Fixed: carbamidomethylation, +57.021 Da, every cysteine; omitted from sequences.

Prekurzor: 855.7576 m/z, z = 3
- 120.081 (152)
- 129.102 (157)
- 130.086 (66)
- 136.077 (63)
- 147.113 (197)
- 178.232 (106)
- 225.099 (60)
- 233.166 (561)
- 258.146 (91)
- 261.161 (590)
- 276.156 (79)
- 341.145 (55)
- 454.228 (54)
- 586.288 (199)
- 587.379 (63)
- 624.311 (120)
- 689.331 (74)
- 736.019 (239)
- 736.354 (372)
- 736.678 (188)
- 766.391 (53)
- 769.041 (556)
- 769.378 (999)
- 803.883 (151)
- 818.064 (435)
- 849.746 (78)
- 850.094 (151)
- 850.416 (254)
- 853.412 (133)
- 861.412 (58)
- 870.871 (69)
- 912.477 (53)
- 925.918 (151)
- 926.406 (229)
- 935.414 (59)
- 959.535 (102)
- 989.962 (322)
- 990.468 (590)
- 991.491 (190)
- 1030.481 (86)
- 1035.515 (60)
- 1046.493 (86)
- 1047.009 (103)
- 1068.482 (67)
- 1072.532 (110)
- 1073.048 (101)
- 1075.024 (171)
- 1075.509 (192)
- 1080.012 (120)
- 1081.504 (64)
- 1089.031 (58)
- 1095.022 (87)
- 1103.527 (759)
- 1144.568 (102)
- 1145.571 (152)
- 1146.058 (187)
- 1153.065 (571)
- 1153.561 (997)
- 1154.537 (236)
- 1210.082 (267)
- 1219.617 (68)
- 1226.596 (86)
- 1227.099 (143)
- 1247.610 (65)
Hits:
* IFVGGIKEDTEEYNLRDYFEK 99%
Modifications: none
Molecular formula: C117H173N27O38
Matched intensity: 76%
Cleavages seen: 12 of 20
Peak assignments:
- 120.081 (152) = immonium F
- 129.102 (157) = y1-H2O
- 130.086 (66) = y1-NH3
- 136.077 (63) = immonium Y
- 147.113 (197) = y1
- 178.232 (106) = none
- 225.099 (60) = none
- 233.166 (561) = a2
- 258.146 (91) = y2-H2O
- 261.161 (590) = b2
- 276.156 (79) = y2
- 341.145 (55) = none
- 454.228 (54) = none
- 586.288 (199) = y4
- 587.379 (63) = none
- 624.311 (120) = y9^2
- 689.331 (74) = none
- 736.019 (239) = y18^3
- 736.354 (372) = y18^3+i
- 736.678 (188) = none
- 766.391 (53) = none
- 769.041 (556) = y19^3
- 769.378 (999) = y19^3+i
- 803.883 (151) = y12^2
- 818.064 (435) = y20^3
- 849.746 (78) = p-H2O^3
- 850.094 (151) = p-NH3^3
- 850.416 (254) = none
- 853.412 (133) = none
- 861.412 (58) = none
- 870.871 (69) = none
- 912.477 (53) = none
- 925.918 (151) = y14^2
- 926.406 (229) = none
- 935.414 (59) = none
- 959.535 (102) = b9
- 989.962 (322) = y15^2
- 990.468 (590) = y15^2+i
- 991.491 (190) = none
- 1030.481 (86) = none
- 1035.515 (60) = none
- 1046.493 (86) = y16^2
- 1047.009 (103) = none
- 1068.482 (67) = none
- 1072.532 (110) = none
- 1073.048 (101) = none
- 1075.024 (171) = y17^2
- 1075.509 (192) = none
- 1080.012 (120) = none
- 1081.504 (64) = none
- 1089.031 (58) = none
- 1095.022 (87) = y18-NH3^2
- 1103.527 (759) = y18^2
- 1144.568 (102) = y19-NH3^2
- 1145.571 (152) = b19^2
- 1146.058 (187) = none
- 1153.065 (571) = y19^2
- 1153.561 (997) = y19^2+i
- 1154.537 (236) = none
- 1210.082 (267) = b20^2
- 1219.617 (68) = none
- 1226.596 (86) = y20^2
- 1227.099 (143) = y20^2+i
- 1247.610 (65) = y9

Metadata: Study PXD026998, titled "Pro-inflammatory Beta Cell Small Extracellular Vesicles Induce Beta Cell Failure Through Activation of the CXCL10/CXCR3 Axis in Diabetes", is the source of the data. Species: Mus musculus. Experimental condition: strain: MIN6; material: small extracellular vesicles from beta cells; treatment: pro-inflammatory cytokines. Proteins were digested with trypsin. Mass spectrometer Orbitrap Fusion Lumos, fragmentation HCD.